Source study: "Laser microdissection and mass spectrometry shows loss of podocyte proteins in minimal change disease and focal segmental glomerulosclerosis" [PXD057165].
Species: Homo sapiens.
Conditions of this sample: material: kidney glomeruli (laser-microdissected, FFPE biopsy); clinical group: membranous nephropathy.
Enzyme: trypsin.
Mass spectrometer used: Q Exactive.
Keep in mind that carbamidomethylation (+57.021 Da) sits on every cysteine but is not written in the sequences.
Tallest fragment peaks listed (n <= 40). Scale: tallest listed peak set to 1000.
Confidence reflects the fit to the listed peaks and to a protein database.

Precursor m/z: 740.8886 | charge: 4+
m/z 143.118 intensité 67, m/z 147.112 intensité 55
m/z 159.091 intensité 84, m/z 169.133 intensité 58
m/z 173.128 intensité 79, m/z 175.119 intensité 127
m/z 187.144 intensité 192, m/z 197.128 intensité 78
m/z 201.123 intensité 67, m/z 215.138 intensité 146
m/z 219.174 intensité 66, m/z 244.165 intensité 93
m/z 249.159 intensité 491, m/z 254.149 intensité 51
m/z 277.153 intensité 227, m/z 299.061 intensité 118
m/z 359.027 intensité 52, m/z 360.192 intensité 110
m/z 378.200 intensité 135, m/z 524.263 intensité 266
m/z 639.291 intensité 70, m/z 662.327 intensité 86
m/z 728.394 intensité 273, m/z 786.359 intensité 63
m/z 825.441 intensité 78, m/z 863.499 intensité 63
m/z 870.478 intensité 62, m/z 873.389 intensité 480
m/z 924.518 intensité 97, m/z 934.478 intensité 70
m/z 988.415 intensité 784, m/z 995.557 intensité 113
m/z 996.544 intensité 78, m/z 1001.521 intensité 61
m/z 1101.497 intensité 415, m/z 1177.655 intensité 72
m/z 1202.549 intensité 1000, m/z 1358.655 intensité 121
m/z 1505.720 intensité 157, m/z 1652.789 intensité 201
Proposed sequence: KGNSLDIPVAVTIFFGANDSALKDENPK
Estimated confidence: 90%
Alternative assignments: none close
Modifications: none
Molecular formula: C132H210N34O43
Matched intensity: 19%
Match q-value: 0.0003
Protein: Isoamyl acetate-hydrolyzing esterase 1 homolog (IAH1, Q2TAA2)
Organism: Homo sapiens
Neutral mass: 2959.525 Da
Order not fixed by the main ion series: K1-I7, V11-I13, G16-D19, S20-N26
What each peak is: 728.394 is b7, 1652.789 is y15, 1505.720 is y14, 1358.655 is y13, 995.557 is b10, 924.518 is b9, 244.165 is y2, 825.441 is b8, 1177.655 is b12-H2O, 1001.521 is y9, 147.112 is y1